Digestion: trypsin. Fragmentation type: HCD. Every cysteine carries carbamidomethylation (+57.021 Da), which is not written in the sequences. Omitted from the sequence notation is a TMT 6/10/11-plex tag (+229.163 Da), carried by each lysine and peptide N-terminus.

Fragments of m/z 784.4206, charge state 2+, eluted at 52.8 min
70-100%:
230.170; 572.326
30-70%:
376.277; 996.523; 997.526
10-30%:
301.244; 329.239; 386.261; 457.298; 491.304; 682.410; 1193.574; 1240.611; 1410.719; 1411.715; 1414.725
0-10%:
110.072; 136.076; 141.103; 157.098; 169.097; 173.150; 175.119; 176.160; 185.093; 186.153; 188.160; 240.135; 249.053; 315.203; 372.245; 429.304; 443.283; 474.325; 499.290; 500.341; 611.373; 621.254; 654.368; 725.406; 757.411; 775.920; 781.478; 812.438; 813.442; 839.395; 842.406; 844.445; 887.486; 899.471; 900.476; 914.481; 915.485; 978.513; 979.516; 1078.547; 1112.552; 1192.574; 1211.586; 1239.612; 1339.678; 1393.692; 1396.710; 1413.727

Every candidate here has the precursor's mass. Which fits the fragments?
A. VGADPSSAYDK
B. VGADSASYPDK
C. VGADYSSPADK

VGADPSSAYDK, labeled A.

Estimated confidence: 0.99
Fragment ions: {"intact tag": 230.170, "b4": 572.326, "y1": 376.277, "y7": 996.523, "a1": 301.244, "b1": 329.239, "b2": 386.261, "b3": 457.298, "y2": 491.304, "a3": 429.304, "y3": 654.368, "y4": 725.406, "y5": 812.438, "int PS": 185.093, "Imm-Y": 136.076, "y6+i": 900.476, "b10": 1192.574, "y10": 1239.612, "y6": 899.471, "b8": 914.481, "y7-H2O": 978.513, "int PSSAYD": 621.254, "int PS-CO": 157.098}